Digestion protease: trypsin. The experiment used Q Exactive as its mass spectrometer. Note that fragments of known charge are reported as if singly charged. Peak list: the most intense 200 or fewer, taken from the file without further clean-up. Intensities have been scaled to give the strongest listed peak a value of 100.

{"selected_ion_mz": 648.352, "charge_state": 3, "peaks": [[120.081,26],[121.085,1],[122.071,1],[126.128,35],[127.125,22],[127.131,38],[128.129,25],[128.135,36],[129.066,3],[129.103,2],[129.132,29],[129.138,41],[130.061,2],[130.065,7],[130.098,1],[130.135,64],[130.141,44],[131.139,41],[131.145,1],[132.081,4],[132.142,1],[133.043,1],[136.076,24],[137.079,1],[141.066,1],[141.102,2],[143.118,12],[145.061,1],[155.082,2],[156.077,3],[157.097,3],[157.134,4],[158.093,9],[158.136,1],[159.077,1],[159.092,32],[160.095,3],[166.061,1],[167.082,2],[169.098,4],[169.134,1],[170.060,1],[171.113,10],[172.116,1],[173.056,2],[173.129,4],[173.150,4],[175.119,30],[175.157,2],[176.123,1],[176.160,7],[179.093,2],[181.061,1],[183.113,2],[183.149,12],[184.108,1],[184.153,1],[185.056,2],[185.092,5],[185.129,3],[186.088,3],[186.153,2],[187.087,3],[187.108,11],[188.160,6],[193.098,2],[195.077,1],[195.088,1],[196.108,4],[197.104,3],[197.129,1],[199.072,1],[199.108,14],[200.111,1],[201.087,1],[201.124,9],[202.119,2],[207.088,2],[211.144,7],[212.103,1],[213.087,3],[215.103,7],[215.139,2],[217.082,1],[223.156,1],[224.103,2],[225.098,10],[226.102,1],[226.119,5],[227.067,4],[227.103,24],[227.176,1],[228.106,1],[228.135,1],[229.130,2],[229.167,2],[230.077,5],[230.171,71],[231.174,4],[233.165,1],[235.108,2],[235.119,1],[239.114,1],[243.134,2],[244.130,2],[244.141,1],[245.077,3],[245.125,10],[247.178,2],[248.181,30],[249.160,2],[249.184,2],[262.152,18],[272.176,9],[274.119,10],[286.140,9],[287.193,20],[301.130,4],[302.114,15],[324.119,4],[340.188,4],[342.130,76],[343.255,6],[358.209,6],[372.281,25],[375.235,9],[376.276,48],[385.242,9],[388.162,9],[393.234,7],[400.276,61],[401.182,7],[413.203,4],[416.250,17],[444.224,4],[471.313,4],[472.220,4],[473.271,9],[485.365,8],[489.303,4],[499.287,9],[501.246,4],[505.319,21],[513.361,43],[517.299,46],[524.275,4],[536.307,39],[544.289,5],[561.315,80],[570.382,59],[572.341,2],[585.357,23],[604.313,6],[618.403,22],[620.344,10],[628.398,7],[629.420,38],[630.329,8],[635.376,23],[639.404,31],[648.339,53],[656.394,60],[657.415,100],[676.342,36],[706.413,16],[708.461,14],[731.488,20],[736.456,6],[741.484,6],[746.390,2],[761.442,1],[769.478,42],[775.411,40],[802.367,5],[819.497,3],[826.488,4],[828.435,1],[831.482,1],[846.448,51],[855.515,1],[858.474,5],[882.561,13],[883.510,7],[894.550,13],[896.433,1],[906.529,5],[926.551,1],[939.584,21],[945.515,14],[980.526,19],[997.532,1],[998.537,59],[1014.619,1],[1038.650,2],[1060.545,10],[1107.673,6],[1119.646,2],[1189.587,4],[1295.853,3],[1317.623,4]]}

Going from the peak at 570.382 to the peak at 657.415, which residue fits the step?
The distance between the peaks is 87.033, which fits the residue mass of serine (S), 87.032.

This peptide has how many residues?
16 amino acid residues.

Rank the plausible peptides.
[TMT6plex]-GIIGSPEDVAVDWISR - almost certain, 99%

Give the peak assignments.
{"657.415": "b5", "561.315": "y4", "342.130": "int. PED", "230.171": "whole tag", "130.135": "reporter", "400.276": "b2", "570.382": "b4", "998.537": "b8", "846.448": "y7", "130.141": "reporter", "513.361": "b3", "131.139": "reporter", "129.138": "reporter", "775.411": "y6", "629.420": "a5", "127.131": "reporter", "128.135": "reporter", "676.342": "y5", "126.128": "reporter", "159.092": "Imm-W", "639.404": "b5-H2O", "175.119": "y1", "129.132": "reporter", "372.281": "a2", "128.129": "reporter", "227.103": "int. PE", "127.125": "reporter", "287.193": "b1", "980.526": "b8-H2O", "262.152": "y2", "302.114": "int. DW", "199.108": "int. PE-CO", "945.515": "y8", "143.118": "int. IG-CO", "187.108": "int. DV-CO", "245.125": "y2-NH3", "171.113": "int. IG", "1060.545": "y9", "274.119": "int. DW-CO", "375.235": "y3", "286.140": "int. DVA", "201.124": "int. IS", "158.093": "y1-NH3", "485.365": "a3", "883.510": "b7", "401.182": "int. VDW", "215.103": "int. DV", "736.456": "b6-H2O", "358.209": "y3-NH3", "544.289": "y4-NH3", "185.092": "int. SP", "472.220": "int. AVDW", "227.067": "int. ED-H2O", "1189.587": "y10", "173.129": "int. IS-CO", "231.174": "whole tag M+1", "324.119": "int. PED-H2O", "245.077": "int. ED", "157.097": "int. SP-CO", "160.095": "Imm-W M+1", "167.082": "int. SP-H2O", "183.113": "int. IS-H2O", "131.145": "reporter", "855.515": "a7", "228.106": "int. PE M+1", "227.176": "int. II", "132.142": "reporter M+1", "828.435": "y7-H2O", "172.116": "int. IG M+1", "200.111": "int. PE-CO M+1", "145.061": "int. GS", "176.123": "y1 M+1", "244.141": "y2-H2O", "217.082": "int. ED-CO"}

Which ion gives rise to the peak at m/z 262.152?
For m/z 262.152, the assignment is y2: the last 2 residues (SR), charge 1+.

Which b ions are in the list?
b1, b2, b3, b4, b5, b7 and b8.

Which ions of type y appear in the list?
y1, y2, y3, y4, y5, y6, y7, y8, y9 and y10.